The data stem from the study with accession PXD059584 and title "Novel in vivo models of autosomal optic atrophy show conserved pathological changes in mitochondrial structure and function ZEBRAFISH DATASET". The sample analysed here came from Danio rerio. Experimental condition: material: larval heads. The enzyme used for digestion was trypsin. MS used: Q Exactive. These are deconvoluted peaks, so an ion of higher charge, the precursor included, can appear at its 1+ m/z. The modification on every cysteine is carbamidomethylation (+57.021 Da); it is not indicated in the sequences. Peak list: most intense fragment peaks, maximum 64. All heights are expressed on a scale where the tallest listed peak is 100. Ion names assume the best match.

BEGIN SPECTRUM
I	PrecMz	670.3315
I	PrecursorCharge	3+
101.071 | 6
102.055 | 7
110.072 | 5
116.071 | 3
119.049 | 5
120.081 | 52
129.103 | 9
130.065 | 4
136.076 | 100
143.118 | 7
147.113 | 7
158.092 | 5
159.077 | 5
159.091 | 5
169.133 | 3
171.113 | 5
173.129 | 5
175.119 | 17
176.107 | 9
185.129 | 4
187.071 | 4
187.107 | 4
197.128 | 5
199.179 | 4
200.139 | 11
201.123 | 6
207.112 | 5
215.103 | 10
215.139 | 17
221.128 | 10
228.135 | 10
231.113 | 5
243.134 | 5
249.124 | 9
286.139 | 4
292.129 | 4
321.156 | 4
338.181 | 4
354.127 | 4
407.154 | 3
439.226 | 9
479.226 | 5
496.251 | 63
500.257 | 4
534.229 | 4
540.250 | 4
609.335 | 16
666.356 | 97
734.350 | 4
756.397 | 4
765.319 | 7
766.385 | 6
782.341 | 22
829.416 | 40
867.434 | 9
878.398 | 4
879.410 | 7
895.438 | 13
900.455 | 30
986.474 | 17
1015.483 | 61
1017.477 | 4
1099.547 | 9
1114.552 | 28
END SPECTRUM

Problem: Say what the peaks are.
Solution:
175.119  y1 +R
338.181  y2 +Y
439.226  y3 +T
496.251  y4 +G
609.335  y5 +I
666.356  y6 +G
829.416  y7 +Y
900.455  y8 +A
1015.483  y9 +D
1114.552  y10 +V
249.124  b2 +FT
540.250  b5 +SGF
782.341  b7 +QN
895.438  b8 +I
158.092  y1-NH3
321.156  y2-NH3
479.226  y4-NH3
231.113  b2-H2O
765.319  b7-NH3
878.398  b8-NH3
221.128  a2
867.434  a8
143.118  internal GI-CO
159.077  internal GT
171.113  internal GI
187.071  internal DA
187.107  internal VD-CO
200.139  internal NI-CO
215.103  internal VD
228.135  internal NI
286.139  internal VDA
292.129  internal SGF
407.154  internal DAYG
101.071  Q immonium
120.081  F immonium
136.076  Y immonium

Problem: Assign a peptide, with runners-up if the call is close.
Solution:
- FTSGFQNIVDAYGIGTYR (prob. 99%)

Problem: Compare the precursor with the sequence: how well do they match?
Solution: The calculated m/z comes out at 670.3303, for an error of +1.8 ppm.

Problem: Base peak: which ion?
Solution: m/z 136.076 = Y immonium; the immonium ion of tyrosine.

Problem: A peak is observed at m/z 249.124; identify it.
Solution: mz=249.124; ion=b2; description=the first 2 residues (FT), charge 1+

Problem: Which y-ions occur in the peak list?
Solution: y1, y2, y3, y4, y5, y6, y7, y8, y9 and y10.